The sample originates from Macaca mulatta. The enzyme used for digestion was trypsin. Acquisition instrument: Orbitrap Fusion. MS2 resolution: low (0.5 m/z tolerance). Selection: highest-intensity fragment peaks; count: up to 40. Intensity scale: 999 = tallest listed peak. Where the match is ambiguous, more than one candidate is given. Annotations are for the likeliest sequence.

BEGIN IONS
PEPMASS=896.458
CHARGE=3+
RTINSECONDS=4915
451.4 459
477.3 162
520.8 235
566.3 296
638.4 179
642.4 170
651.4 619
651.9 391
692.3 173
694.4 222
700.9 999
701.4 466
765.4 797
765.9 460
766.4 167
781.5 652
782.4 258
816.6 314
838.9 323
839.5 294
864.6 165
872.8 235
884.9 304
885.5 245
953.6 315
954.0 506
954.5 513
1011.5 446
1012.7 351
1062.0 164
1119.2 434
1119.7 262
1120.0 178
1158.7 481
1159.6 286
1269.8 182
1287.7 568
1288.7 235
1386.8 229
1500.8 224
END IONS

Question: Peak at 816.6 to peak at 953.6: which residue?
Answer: The residue matching the gap of 137.0 is histidine (H), residue mass 137.1.

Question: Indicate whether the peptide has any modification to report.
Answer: Yes, specifically a TMTpro tag on the N-terminus and a TMTpro tag on K18.

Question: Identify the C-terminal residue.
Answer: Lysine (K)

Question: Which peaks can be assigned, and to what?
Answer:
y(1)	451.4
b(6)++	477.3
b(7)++	520.8
y(2)	566.3
b(9)-H2O++	642.4
b(9)++	651.4
b(10)-H2O++ or b(10)-NH3++	692.3
b(10)++	700.9
b(11)++	765.4
y(4)	781.5
y(4) isotope	782.4
b(5)	816.6
b(12)++	838.9
b(6)	953.6
b(14)++	954.0
y(6)	1011.5
y(6) isotope	1012.7
b(17)++	1119.2
y(7)	1158.7
y(7) isotope	1159.6
y(8)	1287.7
y(8) isotope	1288.7
y(9)	1386.8
y(10)	1500.8

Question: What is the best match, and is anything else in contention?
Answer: (tmtpro)-ILNNGHSFNVEFDDSQDK(tmtpro)
P(correct): 99%
Runners-up: none